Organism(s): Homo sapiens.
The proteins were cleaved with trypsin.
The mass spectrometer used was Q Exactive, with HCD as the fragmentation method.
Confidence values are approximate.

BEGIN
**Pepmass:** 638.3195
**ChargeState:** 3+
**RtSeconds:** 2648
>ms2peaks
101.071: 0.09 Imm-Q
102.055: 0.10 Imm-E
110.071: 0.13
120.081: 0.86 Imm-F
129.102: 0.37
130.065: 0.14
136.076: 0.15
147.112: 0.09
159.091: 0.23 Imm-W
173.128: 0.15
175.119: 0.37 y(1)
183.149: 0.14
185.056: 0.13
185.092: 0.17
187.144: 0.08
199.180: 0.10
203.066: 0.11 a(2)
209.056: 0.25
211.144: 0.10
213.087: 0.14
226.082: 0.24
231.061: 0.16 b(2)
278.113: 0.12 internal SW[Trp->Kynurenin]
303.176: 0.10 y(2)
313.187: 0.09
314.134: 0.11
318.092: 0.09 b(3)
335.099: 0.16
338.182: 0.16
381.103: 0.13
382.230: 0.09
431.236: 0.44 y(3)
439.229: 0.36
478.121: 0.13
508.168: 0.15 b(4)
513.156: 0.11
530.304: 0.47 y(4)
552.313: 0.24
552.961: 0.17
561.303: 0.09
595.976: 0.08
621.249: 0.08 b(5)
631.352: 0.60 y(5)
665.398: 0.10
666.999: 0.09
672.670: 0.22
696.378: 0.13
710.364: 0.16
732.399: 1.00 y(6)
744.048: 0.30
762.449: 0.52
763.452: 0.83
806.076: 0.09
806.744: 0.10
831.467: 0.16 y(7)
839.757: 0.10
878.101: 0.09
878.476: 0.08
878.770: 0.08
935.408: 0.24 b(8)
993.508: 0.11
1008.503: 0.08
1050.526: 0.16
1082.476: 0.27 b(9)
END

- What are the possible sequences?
  DDSW[Trp->Kynurenin]LKGEFVTTVQQR
Match confidence: 90%
Runners-up: none found

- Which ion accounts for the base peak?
  The peak at m/z 732.399 is assigned to y(6), which represents the last 6 residues (TTVQQR), charge 1+.

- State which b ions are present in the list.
  b2, b3, b4, b5, b8 and b9.